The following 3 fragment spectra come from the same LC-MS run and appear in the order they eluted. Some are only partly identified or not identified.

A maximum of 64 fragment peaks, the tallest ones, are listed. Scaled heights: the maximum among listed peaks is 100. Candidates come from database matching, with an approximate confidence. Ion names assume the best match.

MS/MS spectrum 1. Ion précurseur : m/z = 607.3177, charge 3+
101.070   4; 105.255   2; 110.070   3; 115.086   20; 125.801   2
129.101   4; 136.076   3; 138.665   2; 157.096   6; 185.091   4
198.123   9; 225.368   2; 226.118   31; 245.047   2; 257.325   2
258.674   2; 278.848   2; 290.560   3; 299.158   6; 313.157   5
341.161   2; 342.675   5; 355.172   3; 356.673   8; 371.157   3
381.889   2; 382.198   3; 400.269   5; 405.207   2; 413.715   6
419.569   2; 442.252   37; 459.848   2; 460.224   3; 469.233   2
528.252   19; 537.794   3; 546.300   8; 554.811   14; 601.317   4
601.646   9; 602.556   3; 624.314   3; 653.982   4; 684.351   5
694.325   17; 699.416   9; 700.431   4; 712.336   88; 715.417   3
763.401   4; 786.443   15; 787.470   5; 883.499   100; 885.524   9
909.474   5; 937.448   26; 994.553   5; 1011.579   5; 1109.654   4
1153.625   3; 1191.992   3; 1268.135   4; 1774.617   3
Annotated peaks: 400.27 y3, 699.42 y6, 786.44 y7, 883.50 y8, 442.25 y8(2+), 554.81 y10(2+), 313.16 b2, 528.25 b5, 712.34 b7, 356.67 b7(2+), 937.45 b9, 469.23 b9(2+), 129.10 y1-H2O, 546.30 y10-NH3(2+), 694.33 b7-H2O, 460.22 b9-H2O(2+), 601.32 precursor-H2O(3+), 601.65 precursor-NH3(3+), 157.10 SP-CO internal, 185.09 SP internal, 198.12 PQ-CO internal, 226.12 PQ internal, 371.16 PSGE internal, 101.07 immonium Q
Putative peptide: [+42.0106]-NRAGSPSPQPSGELPRK 0.90

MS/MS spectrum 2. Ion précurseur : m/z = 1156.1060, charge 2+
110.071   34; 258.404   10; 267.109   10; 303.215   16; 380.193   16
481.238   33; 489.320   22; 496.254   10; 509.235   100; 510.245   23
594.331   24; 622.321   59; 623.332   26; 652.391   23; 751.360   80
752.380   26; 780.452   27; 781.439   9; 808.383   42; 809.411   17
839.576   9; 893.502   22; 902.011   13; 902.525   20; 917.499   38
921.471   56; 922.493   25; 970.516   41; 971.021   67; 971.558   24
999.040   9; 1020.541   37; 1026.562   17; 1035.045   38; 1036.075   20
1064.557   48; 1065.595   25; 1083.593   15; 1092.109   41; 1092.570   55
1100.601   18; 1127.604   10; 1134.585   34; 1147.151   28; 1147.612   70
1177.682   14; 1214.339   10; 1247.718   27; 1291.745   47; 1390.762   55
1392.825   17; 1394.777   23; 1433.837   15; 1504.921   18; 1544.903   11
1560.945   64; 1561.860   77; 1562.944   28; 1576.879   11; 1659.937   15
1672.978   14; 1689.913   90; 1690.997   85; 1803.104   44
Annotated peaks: 303.22 y2, 489.32 y4, 917.50 y7, 1064.56 y8, 1390.76 y11, 1689.91 y14, 902.01 y15(2+), 970.52 y16(2+), 1035.05 y17(2+), 509.24 b4, 622.32 b5, 751.36 b6, 808.38 b7, 921.47 b8, 1020.54 b9, 1134.59 b10, 893.50 y15-NH3(2+), 481.24 a4, 594.33 a5, 1147.61 precursor-NH3(2+), 267.11 EH internal, 380.19 EHL internal, 110.07 immonium H, 971.02 y16(2+)+i
Putative peptide: LEEHLEGIVNIFHQYSVRK 0.99

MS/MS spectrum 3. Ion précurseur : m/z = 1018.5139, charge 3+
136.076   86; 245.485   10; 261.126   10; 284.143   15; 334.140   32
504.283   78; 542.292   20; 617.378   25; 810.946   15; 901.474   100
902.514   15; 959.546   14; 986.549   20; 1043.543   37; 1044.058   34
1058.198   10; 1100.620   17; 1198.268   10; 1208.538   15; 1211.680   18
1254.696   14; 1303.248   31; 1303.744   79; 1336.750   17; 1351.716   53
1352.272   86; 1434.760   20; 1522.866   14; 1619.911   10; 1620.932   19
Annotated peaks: 504.28 y4, 1351.72 y24(2+), 901.47 y24(3+), 334.14 b3-H2O, 136.08 immonium Y
Putative peptide: STYPPSGPTYRGAVPWYTINLDLPPYK 0.60; else none of these 0.40

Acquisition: The sample was prepared from Homo sapiens. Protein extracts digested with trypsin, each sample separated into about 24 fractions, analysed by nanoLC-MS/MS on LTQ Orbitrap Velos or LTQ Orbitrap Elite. enzyme=trypsin. Fragmentation type: HCD.